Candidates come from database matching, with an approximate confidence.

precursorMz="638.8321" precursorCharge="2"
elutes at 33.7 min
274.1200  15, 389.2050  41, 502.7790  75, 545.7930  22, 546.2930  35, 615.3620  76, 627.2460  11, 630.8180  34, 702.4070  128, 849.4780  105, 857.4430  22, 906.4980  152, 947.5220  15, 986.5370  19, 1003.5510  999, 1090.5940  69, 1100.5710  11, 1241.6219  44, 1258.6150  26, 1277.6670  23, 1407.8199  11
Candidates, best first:
- WSPGFSLLGNAK: 90%
Mods: none
Calculated monoisotopic mass: 1275.6612 Da
Precursor error: -9.0 ppm
Bond coverage: 6 of 11
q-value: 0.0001
Measured neutral mass: 1275.650 Da
Peak annotations:
b2 274.12
y4 389.21
y11++ 545.79
y7 702.41
y8 849.48
y9 906.50
y10-NH3 986.54
y10 1003.55
y11 1090.59

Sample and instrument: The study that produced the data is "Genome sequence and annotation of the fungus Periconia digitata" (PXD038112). Source species: Periconia digitata. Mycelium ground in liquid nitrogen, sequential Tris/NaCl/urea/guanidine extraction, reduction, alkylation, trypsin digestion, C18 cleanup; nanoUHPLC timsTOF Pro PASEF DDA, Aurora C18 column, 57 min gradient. Cleavage enzyme: trypsin. Mass spectrometer used: timsTOF Pro.